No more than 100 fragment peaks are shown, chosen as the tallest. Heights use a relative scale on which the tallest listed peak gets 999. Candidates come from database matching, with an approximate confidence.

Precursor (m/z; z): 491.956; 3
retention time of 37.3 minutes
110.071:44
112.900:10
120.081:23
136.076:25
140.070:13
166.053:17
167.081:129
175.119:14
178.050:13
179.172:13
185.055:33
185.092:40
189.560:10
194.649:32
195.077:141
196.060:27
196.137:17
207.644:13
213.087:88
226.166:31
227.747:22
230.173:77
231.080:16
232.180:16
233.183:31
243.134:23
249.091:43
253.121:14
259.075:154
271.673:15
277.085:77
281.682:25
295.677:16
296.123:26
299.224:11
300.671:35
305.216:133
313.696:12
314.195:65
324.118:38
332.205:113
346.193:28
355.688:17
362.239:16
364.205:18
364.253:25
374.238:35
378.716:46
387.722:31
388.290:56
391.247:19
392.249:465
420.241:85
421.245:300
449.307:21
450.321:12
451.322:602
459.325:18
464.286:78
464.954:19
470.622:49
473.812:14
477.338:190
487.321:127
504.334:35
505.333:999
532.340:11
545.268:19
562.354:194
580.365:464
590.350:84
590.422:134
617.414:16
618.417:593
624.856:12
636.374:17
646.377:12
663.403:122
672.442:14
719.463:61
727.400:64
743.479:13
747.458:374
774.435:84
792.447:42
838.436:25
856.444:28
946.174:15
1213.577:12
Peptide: [TMTpro]-SLLEM[Oxidation]EK[TMTpro] (98%)
Modifications: a TMTpro tag on the N-terminus, oxidation on M5 and a TMTpro tag on K7
Formula: C52[13C]14H114N10[15N]4O20S
Intensity explained: 70%
Bonds covered: 6 of 6
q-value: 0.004
Stretches of unproven order: none
Assigned peaks: y1^2 (226.166) | int LE (243.134) | int EM[Oxidation]-CO (249.091) | int EM[Oxidation]-H2O (259.075) | int EM[Oxidation] (277.085) | y2-H2O^2 (281.682) | intact tag (305.216) | y3-CH4SO^2 (332.205) | y3-NH3^2 (355.688) | y3^2 (364.205) | a1 (364.253) | b1 (392.249) | y1 (451.322) | p-CH4SO^3 (470.622) | a2 (477.338) | b2-H2O (487.321) | b2 (505.333) | y2-H2O (562.354) | y2 (580.365) | a3 (590.422) | b3 (618.417) | y3-CH4SO (663.403) | a4 (719.463) | y3 (727.400) | b4 (747.458) | y4-CH4SO (792.447) | y4-H2O (838.436) | y4 (856.444)

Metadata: The biological material was derived from Homo sapiens. The sample: material: cells. The protease used was trypsin. Note that fragmentation was by HCD.